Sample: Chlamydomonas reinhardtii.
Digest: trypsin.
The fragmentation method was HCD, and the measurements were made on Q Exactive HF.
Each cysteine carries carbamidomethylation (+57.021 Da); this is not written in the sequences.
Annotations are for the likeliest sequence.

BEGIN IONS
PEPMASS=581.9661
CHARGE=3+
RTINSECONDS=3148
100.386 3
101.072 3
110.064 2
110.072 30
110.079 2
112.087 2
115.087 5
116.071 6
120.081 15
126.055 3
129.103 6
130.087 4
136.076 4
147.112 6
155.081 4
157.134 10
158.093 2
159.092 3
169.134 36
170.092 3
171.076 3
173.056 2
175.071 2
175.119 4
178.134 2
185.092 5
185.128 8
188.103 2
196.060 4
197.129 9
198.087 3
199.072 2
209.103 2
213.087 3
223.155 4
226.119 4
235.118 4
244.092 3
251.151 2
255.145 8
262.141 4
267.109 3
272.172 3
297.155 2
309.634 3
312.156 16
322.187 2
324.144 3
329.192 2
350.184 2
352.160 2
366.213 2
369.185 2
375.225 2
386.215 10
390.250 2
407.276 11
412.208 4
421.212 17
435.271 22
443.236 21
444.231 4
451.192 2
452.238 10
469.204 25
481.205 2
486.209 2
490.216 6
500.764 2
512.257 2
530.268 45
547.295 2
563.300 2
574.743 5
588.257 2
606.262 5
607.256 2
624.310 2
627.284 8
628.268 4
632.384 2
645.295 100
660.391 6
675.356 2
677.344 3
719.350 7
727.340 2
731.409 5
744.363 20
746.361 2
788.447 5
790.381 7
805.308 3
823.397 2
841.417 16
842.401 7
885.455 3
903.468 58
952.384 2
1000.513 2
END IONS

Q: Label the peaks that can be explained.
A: 110.072 [H immonium], 112.087 [R-NH3 immonium], 155.081 [internal-PG], 157.134 [a2], 158.093 [y1-NH3], 169.134 [internal-PV-CO], 173.056 [internal-GD], 175.119 [y1], 185.092 [internal-DP-CO], 185.128 [b2], 197.129 [internal-PV], 213.087 [internal-DP], 223.155 [internal-LH-CO], 226.119 [internal-PGA], 235.118 [internal-HP], 244.092 [internal-AGD], 251.151 [internal-LH], 255.145 [y2-NH3], 272.172 [y2], 297.155 [internal-PGAA], 312.156 [internal-DPV], 322.187 [internal-ALH], 329.192 [y3], 366.213 [b8++], 369.185 [y4-NH3], 386.215 [y4], 407.276 [a4], 412.208 [y9-H2O++], 421.212 [y9++], 435.271 [b4], 443.236 [y5], 452.238 [b10++], 469.204 [internal-PGAAGD], 500.764 [b11++], 512.257 [y6-H2O], 530.268 [y6], 627.284 [y7-H2O], 628.268 [y7-NH3], 645.295 [y7], 727.340 [y8-NH3], 744.363 [y8], 788.447 [b9], 841.417 [y9], 885.455 [b10-H2O], 903.468 [b10], 1000.513 [b11]

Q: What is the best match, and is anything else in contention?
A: LALHPGAAGDPVDSGGGPR
Posterior probability: 0.99
Lower-ranked matches: n/a

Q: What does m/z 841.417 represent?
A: At m/z 841.417 the ion is y9, which denotes the last 9 residues (PVDSGGGPR), charge 1+.

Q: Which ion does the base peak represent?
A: That peak, m/z 645.295, is y7: the last 7 residues (DSGGGPR), charge 1+.